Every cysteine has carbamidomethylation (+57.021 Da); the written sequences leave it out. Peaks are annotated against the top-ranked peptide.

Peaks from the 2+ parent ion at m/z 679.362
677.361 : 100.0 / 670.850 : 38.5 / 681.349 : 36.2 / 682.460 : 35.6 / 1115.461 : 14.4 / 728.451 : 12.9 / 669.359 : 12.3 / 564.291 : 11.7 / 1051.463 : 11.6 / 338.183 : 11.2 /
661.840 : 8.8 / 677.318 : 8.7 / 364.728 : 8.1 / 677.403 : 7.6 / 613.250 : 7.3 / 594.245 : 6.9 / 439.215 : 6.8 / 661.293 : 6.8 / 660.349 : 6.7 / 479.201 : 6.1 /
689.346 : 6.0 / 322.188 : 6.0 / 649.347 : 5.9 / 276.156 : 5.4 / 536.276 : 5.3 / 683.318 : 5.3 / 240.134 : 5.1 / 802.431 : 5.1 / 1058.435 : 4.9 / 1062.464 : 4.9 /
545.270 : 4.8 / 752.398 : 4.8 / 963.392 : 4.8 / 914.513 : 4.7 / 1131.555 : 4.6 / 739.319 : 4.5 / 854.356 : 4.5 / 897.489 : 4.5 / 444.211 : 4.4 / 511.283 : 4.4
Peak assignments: nothing assigned
Potential peptides: unidentified

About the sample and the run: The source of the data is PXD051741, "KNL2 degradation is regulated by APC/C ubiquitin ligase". Sampled organism(s): Arabidopsis thaliana. Experimental condition: extract: IgG bead affinity purification, in-gel tryptic digest. Enzymatic digestion was performed using trypsin. These spectra were measured on maXis.